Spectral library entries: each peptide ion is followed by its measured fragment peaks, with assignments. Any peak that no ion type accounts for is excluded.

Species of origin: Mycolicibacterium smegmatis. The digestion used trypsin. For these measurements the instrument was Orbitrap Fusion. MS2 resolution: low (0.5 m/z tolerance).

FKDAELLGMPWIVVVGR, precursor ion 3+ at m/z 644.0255
- 158.1 (5) y1-NH3
- 159.1 (12) immonium W
- 175.1 (15) y1
- 215.1 (9) y2-NH3
- 232.2 (8) y2
- 314.2 (12) y3-NH3
- 331.3 (18) y3
- 391.2 (7) b3
- 430.3 (48) y4
- 431.3 (12) y4 M+1
- 463.3 (16) y8(2+)
- 529.4 (100) y5
- 530.4 (35) y5 M+1
- 692.4 (34) b12-H2O(2+)
- 704.4 (9) b6
- 791.5 (25) b14-H2O(2+)
- 828.5 (37) y7
- 829.5 (15) y7 M+1
- 874.5 (22) b8
- 875.5 (6) b8 M+1
- 925.5 (62) y8
- 926.6 (37) y8 M+1
- 1005.5 (14) b9
- 1006.5 (10) b9 M+1
- 1113.7 (5) y10
Conf.: 99%

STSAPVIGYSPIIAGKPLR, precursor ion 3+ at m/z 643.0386
- 136.0 (34) immonium Y
- 175.1 (32) y1
- 189.1 (19) b2
- 258.2 (65) b3-H2O
- 276.2 (23) b3
- 385.2 (53) y3
- 483.1 (34) y9(2+)
- 526.5 (22) y10(2+)
- 570.4 (37) y5
- 692.8 (15) y13(2+)
- 736.6 (32) y7-H2O
- 742.8 (16) y14(2+)
- 791.3 (22) y15(2+)
- 858.5 (16) b9-H2O
- 964.8 (100) y9
- 965.7 (39) y9 M+1
- 1051.7 (37) y10
- 1214.6 (20) y11
- 1271.8 (56) y12
- 1272.8 (30) y12 M+1
Conf.: 99%

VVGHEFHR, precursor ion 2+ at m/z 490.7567
- 171.1 (55) a2
- 175.2 (54) y1
- 199.3 (13) b2
- 294.1 (10) y2-H2O
- 363.1 (30) y5(2+)
- 391.7 (39) y6(2+)
- 441.4 (65) y7(2+) or y3-H2O
- 459.3 (27) y3
- 588.4 (37) y4
- 589.4 (18) y4 M+1
- 707.4 (8) y5-H2O
- 725.5 (10) y5
- 765.4 (7) y6-NH3
- 782.4 (100) y6
- 783.5 (28) y6 M+1
- 806.3 (7) b7
- 881.4 (15) y7
Conf.: 99%

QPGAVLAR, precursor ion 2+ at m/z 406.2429
- 157.1 (14) y1-H2O
- 175.1 (100) y1
- 198.1 (16) a2
- 208.1 (18) b2-H2O
- 209.1 (37) b2-NH3
- 226.1 (37) b2
- 283.1 (31) b3
- 342.2 (20) y3-NH3 or y7(2+)
- 354.3 (27) b4
- 359.2 (25) y3
- 397.4 (53) p-H2O(2+)
- 435.3 (15) b5-H2O
- 458.2 (22) y4
- 529.4 (75) y5
- 530.3 (16) y5 M+1
- 586.3 (35) y6
Conf.: 90%